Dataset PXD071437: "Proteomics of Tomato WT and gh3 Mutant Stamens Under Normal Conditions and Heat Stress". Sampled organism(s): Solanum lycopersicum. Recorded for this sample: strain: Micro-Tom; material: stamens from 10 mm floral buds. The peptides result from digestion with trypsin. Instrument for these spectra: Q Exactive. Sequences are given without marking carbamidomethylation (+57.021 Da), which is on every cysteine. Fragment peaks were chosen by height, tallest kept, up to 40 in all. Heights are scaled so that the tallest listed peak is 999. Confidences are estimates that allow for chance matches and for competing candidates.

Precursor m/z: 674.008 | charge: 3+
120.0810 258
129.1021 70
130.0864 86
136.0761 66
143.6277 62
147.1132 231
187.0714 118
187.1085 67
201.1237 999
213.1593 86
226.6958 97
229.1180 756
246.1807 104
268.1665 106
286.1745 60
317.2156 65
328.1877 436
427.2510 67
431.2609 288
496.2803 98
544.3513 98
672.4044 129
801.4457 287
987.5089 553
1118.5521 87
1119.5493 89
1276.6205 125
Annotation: y1-H2O+ 129.1021, y1-NH3+ 130.0864, y1+ 147.1132, internal GE 187.0714, internal VS 187.1085, a2+ 201.1237, internal LV 213.1593, b2+ 229.1180, y2+ 246.1807, internal VVS-H2O 268.1665, internal VVS 286.1745, y3+ 317.2156, b3+ 328.1877, b4+ 427.2510, y4+ 431.2609, b5-H2O+ 496.2803, y5+ 544.3513, y6+ 672.4044, y7+ 801.4457, y9+ 987.5089, y10+ 1118.5521, y10+ isotope 1119.5493, y12+ 1276.6205
Rank 1: DLVVSVMSAMGEEQINAVK (prob. 0.99)
Mods: none
Protein's organism: Solanum lycopersicum
Residues whose order the peaks leave open: D1-L2, S5-M7, S8-A9, G11-E12